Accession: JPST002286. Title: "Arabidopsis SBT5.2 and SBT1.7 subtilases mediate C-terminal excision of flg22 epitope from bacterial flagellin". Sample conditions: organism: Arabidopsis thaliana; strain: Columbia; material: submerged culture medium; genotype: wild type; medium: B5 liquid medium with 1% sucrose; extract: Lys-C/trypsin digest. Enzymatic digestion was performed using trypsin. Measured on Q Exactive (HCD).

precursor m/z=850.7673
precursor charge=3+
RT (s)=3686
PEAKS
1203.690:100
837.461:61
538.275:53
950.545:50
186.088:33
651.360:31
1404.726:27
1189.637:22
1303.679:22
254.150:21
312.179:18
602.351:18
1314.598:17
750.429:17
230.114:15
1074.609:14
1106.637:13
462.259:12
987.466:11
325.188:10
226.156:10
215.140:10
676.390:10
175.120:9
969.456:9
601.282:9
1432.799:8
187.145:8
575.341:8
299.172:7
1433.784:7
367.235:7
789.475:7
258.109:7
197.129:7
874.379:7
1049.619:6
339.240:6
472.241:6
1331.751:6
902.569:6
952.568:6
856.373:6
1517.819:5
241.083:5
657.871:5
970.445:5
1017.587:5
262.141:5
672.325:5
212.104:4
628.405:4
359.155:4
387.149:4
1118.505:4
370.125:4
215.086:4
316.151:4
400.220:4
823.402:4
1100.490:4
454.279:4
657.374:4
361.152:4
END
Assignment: LTQEEADSLMTQPGVISVLPEHR, secure
Modifications: none
Chemical formula: C109H180N30O38S
Monoisotopic mass: 2549.2796 Da
Precursor error: +0.2 ppm
Intensity explained: 68%
Backbone bonds with an ion: 18 of 22
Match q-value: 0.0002
Observed mass: 2549.280 Da
What each peak is:
y1: 175.120
a2: 187.145
b2-H2O: 197.129
TQ-H2O internal: 212.104
b2: 215.140
TQ internal: 230.114
PGV internal: 254.150
QE internal: 258.109
y2: 312.179
DSL internal: 316.151
b3-H2O: 325.188
TQE internal: 359.155
MTQ internal: 361.152
PGVI internal: 367.235
b4: 472.241
y4: 538.275
b5: 601.282
y11++: 602.351
y5: 651.360
y12-H2O++: 657.374
y12-H2O++ iso1: 657.871
b6: 672.325
y6: 750.429
y7: 837.461
b8-H2O: 856.373
b8: 874.379
y8: 950.545
b9-H2O: 969.456
b9-NH3: 970.445
b9: 987.466
y9: 1049.619
b10-H2O: 1100.490
y10: 1106.637
b10: 1118.505
y11: 1203.690
y12: 1331.751
y13: 1432.799